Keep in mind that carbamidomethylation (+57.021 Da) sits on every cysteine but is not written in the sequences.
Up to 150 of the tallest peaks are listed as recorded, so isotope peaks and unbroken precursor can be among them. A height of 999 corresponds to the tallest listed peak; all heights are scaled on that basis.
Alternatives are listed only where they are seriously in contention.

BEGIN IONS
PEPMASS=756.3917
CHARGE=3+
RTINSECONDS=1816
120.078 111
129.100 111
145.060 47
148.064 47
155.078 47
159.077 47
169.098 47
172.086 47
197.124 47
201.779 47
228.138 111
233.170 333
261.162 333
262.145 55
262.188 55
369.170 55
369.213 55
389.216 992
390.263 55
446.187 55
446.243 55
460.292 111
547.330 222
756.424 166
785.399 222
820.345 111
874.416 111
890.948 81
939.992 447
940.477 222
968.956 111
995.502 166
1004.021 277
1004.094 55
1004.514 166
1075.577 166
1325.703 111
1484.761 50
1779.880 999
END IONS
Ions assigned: 120.078 F immonium | 233.170 a2 | 261.162 b2 | 389.216 b3 | 547.330 y5 | 939.992 y17^2 | 995.502 b18^2 | 1004.021 y18^2 | 1075.577 y10 | 1325.703 y12 | 1779.880 y16
Suggested sequence: FLQVPIEDSYDKLGDVGIMK
Confidence: good, 90%
Theoretical neutral mass: 2266.1555 Da
Precursor error: -1.0 ppm
Explained intensity: 63%
Bond coverage: 7 of 19

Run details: Experimental condition: organism: Schwanniomyces etchellsii; strain: CECT 11406; material: yeast cells. Proteins were subjected to digestion with trypsin. For these measurements the instrument was TripleTOF 6600+.